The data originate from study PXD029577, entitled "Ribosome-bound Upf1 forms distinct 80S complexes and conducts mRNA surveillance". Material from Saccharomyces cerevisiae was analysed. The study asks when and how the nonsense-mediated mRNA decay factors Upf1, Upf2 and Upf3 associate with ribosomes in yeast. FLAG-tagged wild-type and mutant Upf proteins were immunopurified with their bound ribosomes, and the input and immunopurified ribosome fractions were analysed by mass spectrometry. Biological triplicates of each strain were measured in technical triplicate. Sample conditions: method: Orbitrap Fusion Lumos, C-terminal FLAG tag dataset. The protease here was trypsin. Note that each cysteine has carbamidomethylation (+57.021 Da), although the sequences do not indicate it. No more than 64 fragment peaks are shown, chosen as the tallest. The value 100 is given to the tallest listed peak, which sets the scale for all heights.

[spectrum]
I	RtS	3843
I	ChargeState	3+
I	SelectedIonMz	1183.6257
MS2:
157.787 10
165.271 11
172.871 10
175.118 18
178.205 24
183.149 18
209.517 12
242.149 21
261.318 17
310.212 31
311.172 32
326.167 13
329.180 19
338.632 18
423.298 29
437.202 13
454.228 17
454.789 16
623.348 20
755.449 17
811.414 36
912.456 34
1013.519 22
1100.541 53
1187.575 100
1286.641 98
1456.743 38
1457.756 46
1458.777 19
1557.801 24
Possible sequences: {"IQSVPLVIGQFLEPIDQNTGIVSSTTGMSYVVR": 0.90}
Mods: none; Monoisotopic mass: 3547.8596 Da; Error: -1.2 ppm; Intensity explained: 76%; Cleavages seen: 12 of 32; Protein match: 26S proteasome regulatory subunit 6B homolog (RPT3, P33298); Position in protein: 89-121; Species: Saccharomyces cerevisiae; Order not fixed by the main ion series: I1-Q2, V4-N18, G20-I21, G27-M28, S29-V32
Ion assignments:
y1+ 175.12
y5+ 623.35
y7+ 811.41
y8+ 912.46
y9+ 1013.52
y10+ 1100.54
y11+ 1187.58
y12+ 1286.64
y14+ 1456.74
y15+ 1557.80
b2+ 242.15
b3+ 329.18
b3-H2O+ 311.17
int VPL 310.21
int PLVI 423.30
int PIDQ 454.23
y14+ isotope 1457.76